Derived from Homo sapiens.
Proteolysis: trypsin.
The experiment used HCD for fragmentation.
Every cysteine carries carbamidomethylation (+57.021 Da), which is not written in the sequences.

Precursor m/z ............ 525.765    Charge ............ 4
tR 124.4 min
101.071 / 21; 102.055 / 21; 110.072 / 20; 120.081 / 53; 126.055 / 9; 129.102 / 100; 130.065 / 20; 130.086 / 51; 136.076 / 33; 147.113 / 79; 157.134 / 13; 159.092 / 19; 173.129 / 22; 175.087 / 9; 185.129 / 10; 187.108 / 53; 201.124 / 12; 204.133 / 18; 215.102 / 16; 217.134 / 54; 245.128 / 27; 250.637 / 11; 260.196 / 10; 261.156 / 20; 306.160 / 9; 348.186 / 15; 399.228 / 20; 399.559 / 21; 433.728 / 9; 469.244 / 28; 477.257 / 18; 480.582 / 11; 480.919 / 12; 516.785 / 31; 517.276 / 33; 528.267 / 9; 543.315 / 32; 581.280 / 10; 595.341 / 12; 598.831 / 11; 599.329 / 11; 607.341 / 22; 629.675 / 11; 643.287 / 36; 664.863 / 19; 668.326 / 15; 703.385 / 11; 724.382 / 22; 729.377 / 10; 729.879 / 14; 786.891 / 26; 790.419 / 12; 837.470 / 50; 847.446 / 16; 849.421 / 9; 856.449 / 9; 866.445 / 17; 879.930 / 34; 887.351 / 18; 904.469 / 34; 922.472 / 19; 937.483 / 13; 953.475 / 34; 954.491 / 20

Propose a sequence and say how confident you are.
  PPFWDEDQHRLYQQIK [99%]

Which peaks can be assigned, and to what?
101.071 (immonium Q) | 102.055 (immonium E) | 110.072 (immonium H) | 120.081 (immonium F) | 129.102 (y1-H2O) | 130.086 (y1-NH3) | 136.076 (immonium Y) | 147.113 (y1) | 159.092 (immonium W) | 260.196 (y2) | 543.315 (y8^2) | 598.831 (y9-NH3^2) | 599.329 (y9-NH3^2 M+1) | 607.341 (y9^2) | 643.287 (b5) | 664.863 (y10^2) | 668.326 (y15^3) | 729.377 (y11^2) | 729.879 (y11^2 M+1) | 786.891 (y12^2) | 879.930 (y13^2) | 887.351 (b7) | 953.475 (y14^2)

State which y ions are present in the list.
y1, y2, y8, y9, y10, y11, y12, y13, y14 and y15.